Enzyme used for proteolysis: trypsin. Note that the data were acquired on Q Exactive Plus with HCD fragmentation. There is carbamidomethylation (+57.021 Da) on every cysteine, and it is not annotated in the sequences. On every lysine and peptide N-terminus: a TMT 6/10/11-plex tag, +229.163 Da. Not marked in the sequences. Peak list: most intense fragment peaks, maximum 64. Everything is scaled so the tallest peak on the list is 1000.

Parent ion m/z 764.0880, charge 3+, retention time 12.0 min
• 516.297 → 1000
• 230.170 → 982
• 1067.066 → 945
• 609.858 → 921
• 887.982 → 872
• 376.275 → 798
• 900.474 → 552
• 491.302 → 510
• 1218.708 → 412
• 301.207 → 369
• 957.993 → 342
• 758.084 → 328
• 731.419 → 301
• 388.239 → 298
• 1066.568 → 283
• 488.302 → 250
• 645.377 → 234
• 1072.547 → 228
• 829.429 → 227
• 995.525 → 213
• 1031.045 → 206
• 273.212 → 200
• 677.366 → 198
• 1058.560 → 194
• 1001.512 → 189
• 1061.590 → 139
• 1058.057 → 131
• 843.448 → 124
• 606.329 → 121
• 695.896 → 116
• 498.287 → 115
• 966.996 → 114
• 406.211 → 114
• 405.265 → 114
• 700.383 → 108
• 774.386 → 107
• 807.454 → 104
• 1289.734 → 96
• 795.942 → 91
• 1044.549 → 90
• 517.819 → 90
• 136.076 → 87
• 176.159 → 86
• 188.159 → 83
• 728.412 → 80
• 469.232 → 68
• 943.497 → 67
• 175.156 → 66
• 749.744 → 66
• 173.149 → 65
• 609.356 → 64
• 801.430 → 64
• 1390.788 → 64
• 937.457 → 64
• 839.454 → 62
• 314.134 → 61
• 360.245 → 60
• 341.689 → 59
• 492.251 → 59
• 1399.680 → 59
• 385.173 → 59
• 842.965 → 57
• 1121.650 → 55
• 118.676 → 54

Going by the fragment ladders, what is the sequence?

The precursor has m/z 764.0880 and charge 3+, which gives a neutral mass of 2289.242 Da.

y ions in order from the C-terminus, measured from water plus a proton (19.018):
y1 376.275: +357.257 = K(+229.16)
y2 491.302: +115.027 = D
y3 606.329: +115.027 = D
y4 677.366: +71.037 = A
y6 1121.650: +444.284 = a gap consistent with K(+229.16) + S
y7 1218.708: +97.058 = P
y8 1289.734: +71.026 = A
y9 1390.788: +101.054 = T
What is left from the last y ion to MH+: 899.46 = a gap, left open

b ladder as read from the N-terminus, with a proton (1.007) as the base:
b1 301.207: +300.200 = A with the terminal +229.16
b2 388.239: +87.032 = S
b3 516.297: +128.058 = Q
b5 700.383: +184.086 = a gap consistent with P + S
b6 829.429: +129.046 = E
b8 1001.512: +172.083 = a gap consistent with A + T
b9 1072.547: +71.035 = A

b 829.429 plus y 1390.788 differs from the neutral mass plus two protons by 71.04 = A

Combined: ASQ<gap 184.086>EATAP<gap 444.284>ADDK. These steps give only the mass of each gap.

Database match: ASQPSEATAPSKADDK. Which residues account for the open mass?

PS accounts for the 184.086 gap (calc. 184.085).
SK(tmt) accounts for the 444.284 gap (calc. 444.290).
Calculated mass 2289.242 Da; observed 2289.242 Da.

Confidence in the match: 0.99
Interpreted peaks: whole tag at 230.170; a1 at 273.212; b1 at 301.207; internal PSE at 314.134; a2 at 360.245; y1 at 376.275; internal PSEA at 385.173; b2 at 388.239; a3 at 488.302; y2 at 491.302; b3-H2O at 498.287; b3 at 516.297; y5 2+ at 517.819; y3 at 606.329; y7 2+ at 609.858; y8 2+ at 645.377; y4 at 677.366; y9 2+ at 695.896; b5 at 700.383; internal PSKAD at 728.412; y10 2+ at 731.419; precursor-H2O 3+ at 758.084; y11 2+ at 795.942; a6 at 801.430; b12 2+ at 807.454; b6 at 829.429; y12 2+ at 839.454; b13 2+ at 842.965; y13 2+ at 887.982; y14-NH3 2+ at 943.497; b15 2+ at 957.993; y15 2+ at 995.525; b8 at 1001.512; a9 at 1044.549; b9 at 1072.547; y6 at 1121.650; y7 at 1218.708; y8 at 1289.734; y9 at 1390.788